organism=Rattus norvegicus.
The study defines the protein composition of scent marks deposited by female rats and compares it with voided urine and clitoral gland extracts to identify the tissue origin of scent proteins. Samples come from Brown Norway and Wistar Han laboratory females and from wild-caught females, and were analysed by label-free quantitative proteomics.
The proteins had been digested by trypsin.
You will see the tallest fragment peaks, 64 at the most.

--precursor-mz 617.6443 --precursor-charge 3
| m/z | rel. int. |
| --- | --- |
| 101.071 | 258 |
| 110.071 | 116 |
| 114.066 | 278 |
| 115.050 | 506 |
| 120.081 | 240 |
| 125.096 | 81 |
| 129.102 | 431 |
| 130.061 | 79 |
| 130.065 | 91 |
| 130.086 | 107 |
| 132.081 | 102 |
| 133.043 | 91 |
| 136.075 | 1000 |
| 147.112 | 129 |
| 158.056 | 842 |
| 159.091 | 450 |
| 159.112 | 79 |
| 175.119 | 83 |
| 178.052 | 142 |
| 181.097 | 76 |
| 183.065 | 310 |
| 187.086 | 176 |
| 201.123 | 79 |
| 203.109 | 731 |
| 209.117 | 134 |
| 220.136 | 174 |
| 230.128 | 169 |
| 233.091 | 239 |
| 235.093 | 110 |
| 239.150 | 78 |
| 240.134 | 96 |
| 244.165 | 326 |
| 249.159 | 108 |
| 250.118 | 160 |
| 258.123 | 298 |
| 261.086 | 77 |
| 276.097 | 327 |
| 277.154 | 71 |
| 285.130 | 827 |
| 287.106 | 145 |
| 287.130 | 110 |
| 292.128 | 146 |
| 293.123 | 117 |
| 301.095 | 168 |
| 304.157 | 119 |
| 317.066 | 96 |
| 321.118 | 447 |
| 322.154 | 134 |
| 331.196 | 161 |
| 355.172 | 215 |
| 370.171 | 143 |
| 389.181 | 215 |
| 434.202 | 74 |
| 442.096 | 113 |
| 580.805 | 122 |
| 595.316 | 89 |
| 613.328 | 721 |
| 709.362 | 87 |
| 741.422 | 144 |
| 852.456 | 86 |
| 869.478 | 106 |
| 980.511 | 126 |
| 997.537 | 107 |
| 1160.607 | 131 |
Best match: [Carbamyl]-NYLAWYQQKPGQSPK (0.90)
Modifications: carbamylation on the N-terminus; Elemental formula: C85H123N23O24; Error: -0.0 ppm; Explained intensity: 51%; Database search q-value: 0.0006
Fragment ions: 136.075 = immonium Y, 158.056 = b1, 613.328 = y6, 159.091 = immonium W, 321.118 = b2, 129.102 = y1-H2O, 244.165 = y2, 258.123 = internal-AW, 101.071 = immonium Q, 230.128 = y4 2+, 331.196 = y3, 292.128 = internal-YQ, 741.422 = y7, 370.171 = internal-PGQS, 1160.607 = y10, 147.112 = y1, 980.511 = y9-NH3, 580.805 = y10 2+, 293.123 = a2, 249.159 = internal-YL-CO, 997.537 = y9, 130.086 = y1-NH3, 869.478 = y8, 595.316 = y6-H2O, 709.362 = y12 2+, 852.456 = y8-NH3, 130.061 = a1, 434.202 = b3, 277.154 = internal-YL